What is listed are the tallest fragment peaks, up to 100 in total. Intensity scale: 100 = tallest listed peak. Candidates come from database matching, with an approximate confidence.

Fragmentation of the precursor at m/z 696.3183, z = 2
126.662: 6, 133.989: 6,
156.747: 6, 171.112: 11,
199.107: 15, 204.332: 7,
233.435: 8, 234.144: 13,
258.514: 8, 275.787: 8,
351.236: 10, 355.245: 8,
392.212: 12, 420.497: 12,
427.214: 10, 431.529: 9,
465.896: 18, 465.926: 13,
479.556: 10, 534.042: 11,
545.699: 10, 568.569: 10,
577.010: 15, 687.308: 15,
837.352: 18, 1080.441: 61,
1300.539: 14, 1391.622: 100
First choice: TPLDQSNEDSASK
Confidence in the match: 0.99
Competing matches: nothing close
Molecular formula: C55H90N16O26 | Monoisotopic mass: 1390.6212 Da | Mass error: +0.6 ppm | Share of listed intensity explained: 57% | Backbone bonds with an ion: 6 of 12 | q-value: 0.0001 | Observed mass: 1390.622 Da
Fragment matches:
- a2, 171.112
- b2, 199.107
- y2, 234.144
- y4, 392.212
- b4, 427.214
- parent-H2O++, 687.308
- y8, 837.352
- y10, 1080.441
- parent, 1391.622

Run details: Organism(s): Arabidopsis thaliana. Soluble leaf proteins immunoprecipitated with anti-YFP µMACS beads; TCA precipitation, microwave trypsin digestion, optional Phoenix cleanup; nanoAcquity C18 90-min gradient, Q Exactive DDA top12 HCD; MaxQuant. The sample: strain: Col-0; extract: anti-YFP co-immunoprecipitate. The protease here was trypsin. These spectra were measured on Q Exactive. Charge deconvolution was applied to those fragments whose charge was readable.